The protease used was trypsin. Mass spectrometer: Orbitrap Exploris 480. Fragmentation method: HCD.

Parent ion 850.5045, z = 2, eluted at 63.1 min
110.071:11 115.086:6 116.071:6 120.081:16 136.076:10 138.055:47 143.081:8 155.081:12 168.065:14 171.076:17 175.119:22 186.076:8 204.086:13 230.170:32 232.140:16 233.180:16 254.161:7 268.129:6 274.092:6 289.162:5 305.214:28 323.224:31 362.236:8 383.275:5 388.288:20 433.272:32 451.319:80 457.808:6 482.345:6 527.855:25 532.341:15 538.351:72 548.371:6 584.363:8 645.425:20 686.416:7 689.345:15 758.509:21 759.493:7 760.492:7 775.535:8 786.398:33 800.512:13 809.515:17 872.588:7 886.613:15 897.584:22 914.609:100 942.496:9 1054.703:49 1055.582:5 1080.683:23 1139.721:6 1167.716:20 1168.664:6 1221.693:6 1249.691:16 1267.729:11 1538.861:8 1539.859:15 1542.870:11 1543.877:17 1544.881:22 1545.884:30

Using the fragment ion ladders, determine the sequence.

Neutral precursor mass: 1698.994 Da, from m/z 850.5045 at charge 2+.

Starting from water plus a proton (19.018), the y series reads from the C-terminus:
y1 451.319: +432.301 = K(+304.21)
y2 538.351: +87.032 = S
y3 689.345: +150.994 = C(+47.98)
y4 786.398: +97.053 = P
y5 942.496: +156.098 = R
y6 1055.582: +113.086 = L/I
y7 1168.664: +113.082 = L/I
y8 1267.729: +99.065 = V
From the last y ion up to MH+: 432.27 = Q with the terminal +304.21

b ladder as read from the N-terminus, with a proton (1.007) as the base:
b1 433.272: +432.265 = Q with the terminal +304.21
b2 532.341: +99.069 = V
b3 645.425: +113.084 = L/I
b4 758.509: +113.084 = L/I
b5 914.609: +156.100 = R
b ion 1249.691: +335.082 = a gap that this step does not resolve
Taking water and the last b ion from MH+ leaves 432.30 = K(+304.21)

Peptide: (tmtpro)-QVLIRPC(triox)SK(tmtpro) | calculated mass: 1698.995 Da. Note that the steps do not separate L from I.

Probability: 0.90
Matched peaks: 305.214 whole tag | 383.275 internal LIR | 433.272 b1 | 451.319 y1 | 457.808 b5^2+ | 482.345 internal VLIR | 532.341 b2 | 538.351 y2 | 645.425 b3 | 689.345 y3 | 758.509 b4 | 786.398 y4 | 886.613 a5 | 897.584 b5-NH3 | 914.609 b5 | 942.496 y5 | 1055.582 y6 | 1168.664 y7 | 1221.693 a8 | 1249.691 b8 | 1267.729 y8